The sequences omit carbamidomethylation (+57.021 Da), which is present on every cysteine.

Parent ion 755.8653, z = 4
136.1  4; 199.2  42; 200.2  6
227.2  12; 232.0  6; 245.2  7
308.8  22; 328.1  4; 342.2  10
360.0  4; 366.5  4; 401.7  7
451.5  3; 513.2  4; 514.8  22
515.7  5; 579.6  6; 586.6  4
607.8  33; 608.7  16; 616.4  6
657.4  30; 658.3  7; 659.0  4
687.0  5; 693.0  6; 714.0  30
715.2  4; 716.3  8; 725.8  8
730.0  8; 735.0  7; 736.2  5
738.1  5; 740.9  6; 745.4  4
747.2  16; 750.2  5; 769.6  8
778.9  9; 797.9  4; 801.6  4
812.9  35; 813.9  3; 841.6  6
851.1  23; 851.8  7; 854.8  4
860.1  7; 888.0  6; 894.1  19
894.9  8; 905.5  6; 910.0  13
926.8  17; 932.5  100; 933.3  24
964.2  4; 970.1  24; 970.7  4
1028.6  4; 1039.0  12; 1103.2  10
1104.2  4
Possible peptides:
1. LLDEDTEEEKTYQLVGEPEADVREGR (99%)
Mods: none
Calculated mass: 3019.4258 Da
Intensity explained: 59%
Bonds covered: 15 of 25
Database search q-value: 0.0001
Observed mass: 3019.432 Da
Residues the ladder does not order: E4-T6, E9-K10, T11-Q13, P18-E19, A20-D21, V22-E24, G25-R26
Peak identities: 136.1 -> Y immonium, 199.2 -> a2, 227.2 -> b2, 232.0 -> y2, 308.8 -> y5++, 342.2 -> b3, 401.7 -> y7++, 514.8 -> y9++, 607.8 -> y11++, 616.4 -> y5, 657.4 -> y12++, 714.0 -> y13++, 778.9 -> y20+++, 797.9 -> b13++, 851.1 -> y22+++ or y15-NH3++, 894.1 -> y23+++, 910.0 -> y16++, 932.5 -> b16++, 970.1 -> y25+++, 1028.6 -> y9, 1039.0 -> y18++, 1103.2 -> y19++

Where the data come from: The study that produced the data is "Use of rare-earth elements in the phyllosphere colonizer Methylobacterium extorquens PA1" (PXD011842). The material is from Methylorubrum extorquens PA1. For digestion, trypsin was used. Note that the data were acquired on Orbitrap Fusion with HCD fragmentation. The fragment scans are low resolution (about ±0.5 m/z).